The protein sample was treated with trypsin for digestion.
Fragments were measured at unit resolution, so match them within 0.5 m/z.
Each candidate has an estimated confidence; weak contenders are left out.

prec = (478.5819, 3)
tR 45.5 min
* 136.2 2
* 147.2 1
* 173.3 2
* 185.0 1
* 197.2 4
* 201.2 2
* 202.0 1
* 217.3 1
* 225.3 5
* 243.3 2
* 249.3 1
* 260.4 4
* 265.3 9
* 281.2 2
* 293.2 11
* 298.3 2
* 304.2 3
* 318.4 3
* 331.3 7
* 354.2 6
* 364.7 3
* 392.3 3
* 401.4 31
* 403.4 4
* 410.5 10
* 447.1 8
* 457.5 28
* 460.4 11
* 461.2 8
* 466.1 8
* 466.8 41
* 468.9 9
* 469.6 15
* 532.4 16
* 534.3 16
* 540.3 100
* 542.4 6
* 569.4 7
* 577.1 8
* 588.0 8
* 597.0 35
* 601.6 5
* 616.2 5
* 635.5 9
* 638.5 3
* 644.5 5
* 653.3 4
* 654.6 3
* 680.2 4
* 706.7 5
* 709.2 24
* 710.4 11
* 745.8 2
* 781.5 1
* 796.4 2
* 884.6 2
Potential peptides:
1) QLEDELATMQKK (0.99)
Mods: none
Formula: C60H104N16O22S
Cleavages seen: 8 of 11
Measured neutral mass: 1432.724 Da
Residues the ladder does not order: D4-E5, Q10-K12
Interpreted peaks:
* 318.4 = y5 2+
* 364.7 = b6 2+
* 401.4 = y7-H2O 2+
* 403.4 = y3
* 410.5 = y7 2+
* 466.1 = y8-H2O 2+ or y8-NH3 2+
* 532.4 = y9 2+
* 534.3 = y4
* 597.0 = y10 2+
* 635.5 = y5 or b11-H2O 2+
* 653.3 = y11 2+